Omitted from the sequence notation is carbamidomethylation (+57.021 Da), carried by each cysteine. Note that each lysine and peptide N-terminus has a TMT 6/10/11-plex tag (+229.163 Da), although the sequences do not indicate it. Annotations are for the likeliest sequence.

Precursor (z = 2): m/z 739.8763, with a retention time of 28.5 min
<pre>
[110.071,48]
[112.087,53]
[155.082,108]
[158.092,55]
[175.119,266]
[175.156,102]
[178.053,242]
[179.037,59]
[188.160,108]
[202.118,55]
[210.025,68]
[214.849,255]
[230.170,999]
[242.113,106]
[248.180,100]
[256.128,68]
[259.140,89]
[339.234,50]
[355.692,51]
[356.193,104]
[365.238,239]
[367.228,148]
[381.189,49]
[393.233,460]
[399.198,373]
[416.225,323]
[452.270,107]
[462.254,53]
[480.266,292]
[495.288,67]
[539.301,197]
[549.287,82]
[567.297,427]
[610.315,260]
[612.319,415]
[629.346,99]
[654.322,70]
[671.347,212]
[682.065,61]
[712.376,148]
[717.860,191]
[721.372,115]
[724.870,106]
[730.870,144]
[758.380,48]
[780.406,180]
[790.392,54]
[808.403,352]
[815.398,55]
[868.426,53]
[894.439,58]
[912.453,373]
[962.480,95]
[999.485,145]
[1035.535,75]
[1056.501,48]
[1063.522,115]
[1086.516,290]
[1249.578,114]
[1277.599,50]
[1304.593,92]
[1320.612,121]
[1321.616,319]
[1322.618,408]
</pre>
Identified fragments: y1 +R = 175.119, y4 +PGS = 416.225, y7 +PGT = 671.347, y8 +S = 758.380, y9 +G = 815.398, y10 +P = 912.453, y11 +S = 999.485, y12 +S = 1086.516, b1 +Y = 393.233, b2 +S = 480.266, b3 +S = 567.297, b5 +PG = 721.372, b6 +S = 808.403, b8 +PG = 962.480, b9 +T = 1063.522, y1-17 = 158.092, y4-17 = 399.198, y7-17 = 654.322, y10-18 = 894.439, b2-18 = 462.254, b3-18 = 549.287, b6-18 = 790.392, a1 = 365.238, a2 = 452.270, a3 = 539.301, a6 = 780.406, a9 = 1035.535, parent-18^2 = 730.870, internal-PG = 155.082, internal-SPG = 242.113, internal-PGT = 256.128, R-17 immonium = 112.087, whole tag = 230.170
Match: YSSPGSPGTPGSR, probability 99%
Theoretical neutral mass: 1477.7364 Da | Matched intensity: 62% | Backbone bonds with an ion: 9 of 12 | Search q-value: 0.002 | Protein: Microtubule-associated protein tau (MAPT, P10636) | Location: 514-526 | Organism: Homo sapiens | Peptide ends: one end was not made by the enzyme | Order not shown by the fragments: P7-G8, P10-S12

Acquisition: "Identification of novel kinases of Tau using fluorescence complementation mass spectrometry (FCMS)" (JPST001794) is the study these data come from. Biological source: Homo sapiens. Recorded for this sample: treatment: in vitro phosphorylation by ZAP70. The protease here was trypsin.